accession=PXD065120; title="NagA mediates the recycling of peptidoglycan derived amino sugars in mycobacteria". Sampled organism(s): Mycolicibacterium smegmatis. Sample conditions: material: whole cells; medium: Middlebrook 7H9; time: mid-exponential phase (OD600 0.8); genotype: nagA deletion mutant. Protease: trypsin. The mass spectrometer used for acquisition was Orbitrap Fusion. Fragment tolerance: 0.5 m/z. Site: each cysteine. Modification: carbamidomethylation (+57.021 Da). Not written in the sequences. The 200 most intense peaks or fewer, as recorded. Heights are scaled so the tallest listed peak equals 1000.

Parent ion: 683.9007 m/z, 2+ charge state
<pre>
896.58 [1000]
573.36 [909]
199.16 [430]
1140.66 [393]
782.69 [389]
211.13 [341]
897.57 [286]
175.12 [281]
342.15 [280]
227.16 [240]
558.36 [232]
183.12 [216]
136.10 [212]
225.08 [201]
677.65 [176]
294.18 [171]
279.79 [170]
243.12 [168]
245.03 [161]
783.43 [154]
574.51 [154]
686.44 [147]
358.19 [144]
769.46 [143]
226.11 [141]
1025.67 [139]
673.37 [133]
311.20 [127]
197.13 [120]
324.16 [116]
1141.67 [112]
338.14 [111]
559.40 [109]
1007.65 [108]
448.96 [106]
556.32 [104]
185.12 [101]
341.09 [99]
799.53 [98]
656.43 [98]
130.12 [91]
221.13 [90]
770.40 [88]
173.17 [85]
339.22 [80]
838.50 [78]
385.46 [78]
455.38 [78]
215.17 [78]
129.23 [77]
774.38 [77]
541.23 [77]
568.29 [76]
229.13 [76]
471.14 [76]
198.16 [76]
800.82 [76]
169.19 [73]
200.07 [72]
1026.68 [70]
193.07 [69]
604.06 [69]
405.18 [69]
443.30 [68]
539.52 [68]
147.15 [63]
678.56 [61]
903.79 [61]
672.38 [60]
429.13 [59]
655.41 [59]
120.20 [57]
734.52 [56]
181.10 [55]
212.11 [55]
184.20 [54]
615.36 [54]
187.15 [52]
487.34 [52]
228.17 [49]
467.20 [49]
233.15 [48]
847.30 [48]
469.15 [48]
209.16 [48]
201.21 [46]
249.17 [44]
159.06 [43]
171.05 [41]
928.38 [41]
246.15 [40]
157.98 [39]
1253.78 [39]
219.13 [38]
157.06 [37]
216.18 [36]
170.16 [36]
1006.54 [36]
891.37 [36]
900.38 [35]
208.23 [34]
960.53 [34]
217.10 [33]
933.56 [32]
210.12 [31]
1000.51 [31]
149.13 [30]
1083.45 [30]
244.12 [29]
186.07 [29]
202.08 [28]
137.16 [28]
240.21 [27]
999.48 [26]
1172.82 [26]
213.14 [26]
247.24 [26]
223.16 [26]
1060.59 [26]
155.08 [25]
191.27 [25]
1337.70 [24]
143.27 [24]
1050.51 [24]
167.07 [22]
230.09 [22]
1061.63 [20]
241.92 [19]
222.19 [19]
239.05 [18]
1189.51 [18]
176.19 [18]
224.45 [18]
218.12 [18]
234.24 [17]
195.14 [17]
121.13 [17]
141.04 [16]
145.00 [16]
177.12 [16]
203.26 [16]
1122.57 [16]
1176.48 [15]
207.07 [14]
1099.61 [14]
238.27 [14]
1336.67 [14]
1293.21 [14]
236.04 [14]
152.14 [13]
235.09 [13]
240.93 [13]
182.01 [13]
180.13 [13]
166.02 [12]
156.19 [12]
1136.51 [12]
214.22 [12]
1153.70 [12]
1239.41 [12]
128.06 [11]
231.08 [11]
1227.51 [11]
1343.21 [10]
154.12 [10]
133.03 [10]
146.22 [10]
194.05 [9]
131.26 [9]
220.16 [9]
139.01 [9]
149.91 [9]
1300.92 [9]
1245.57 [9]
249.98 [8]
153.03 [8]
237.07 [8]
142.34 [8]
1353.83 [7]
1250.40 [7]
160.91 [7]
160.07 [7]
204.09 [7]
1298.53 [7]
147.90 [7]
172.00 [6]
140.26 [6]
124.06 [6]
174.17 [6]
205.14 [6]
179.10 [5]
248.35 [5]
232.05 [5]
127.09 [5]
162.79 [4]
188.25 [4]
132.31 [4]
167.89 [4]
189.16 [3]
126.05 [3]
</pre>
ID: LLDEPLIPSTLR
Confidence: very strong
Other possibilities: none in contention
Calculated mass: 1365.7868 Da
Error: +0.1 ppm
Bonds covered: 8 of 11
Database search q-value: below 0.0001
Interpreted peaks:
| m/z | ion |
|---|---|
| 175.12 | y1 |
| 199.16 | a2 |
| 209.16 | b2-18 |
| 227.16 | b2 |
| 324.16 | b3-18 |
| 342.15 | b3 |
| 443.30 | a4 |
| 448.96 | y8^2 |
| 556.32 | y5-17 |
| 568.29 | b5 |
| 573.36 | y5 |
| 574.51 | y5 isotope |
| 686.44 | y6 |
| 799.53 | y7 |
| 896.58 | y8 |
| 897.57 | y8 isotope |
| 960.53 | b9-18 |
| 1007.65 | y9-18 |
| 1025.67 | y9 |
| 1026.68 | y9 isotope |
| 1140.66 | y10 |
| 1141.67 | y10 isotope |
| 1253.78 | y11 |